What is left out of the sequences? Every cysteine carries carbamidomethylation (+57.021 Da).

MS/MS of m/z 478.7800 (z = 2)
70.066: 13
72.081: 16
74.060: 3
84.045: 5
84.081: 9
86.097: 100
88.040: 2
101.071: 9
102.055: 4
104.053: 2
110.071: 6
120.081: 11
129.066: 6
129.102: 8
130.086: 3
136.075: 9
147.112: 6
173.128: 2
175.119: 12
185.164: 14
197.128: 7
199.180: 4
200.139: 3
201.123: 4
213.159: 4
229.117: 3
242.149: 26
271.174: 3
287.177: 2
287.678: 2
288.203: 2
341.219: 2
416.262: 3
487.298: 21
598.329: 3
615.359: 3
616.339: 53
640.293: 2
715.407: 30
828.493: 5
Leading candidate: GALVEAQLR
Estimated confidence: near certain, 99%
Modified residues: none | Molecular formula: C41H73N13O13 | Mass error: +0.4 ppm | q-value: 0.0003 | Species: Mus musculus | Measured neutral mass: 955.545 Da | Order not shown by the fragments: G1-A2
Fragment annotation:
- 175.12: y1
- 288.20: y2
- 416.26: y3
- 487.30: y4
- 616.34: y5
- 715.41: y6
- 828.49: y7
- 129.07: b2
- 242.15: b3
- 341.22: b4
- 271.17: y2-NH3
- 598.33: y5-H2O
- 101.07: a2
- 185.16: internal LV-CO
- 201.12: internal VE-CO
- 213.16: internal LV
- 229.12: internal VE
- 72.08: imm(V)
- 84.05: imm(E-H2O)
- 86.10: imm(L/I)
- 102.06: imm(E)

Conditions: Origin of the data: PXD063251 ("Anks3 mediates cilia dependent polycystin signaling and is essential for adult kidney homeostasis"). The sample material stems from Mus musculus. Digestion of the proteins employed trypsin. The instrument used was Q Exactive Plus.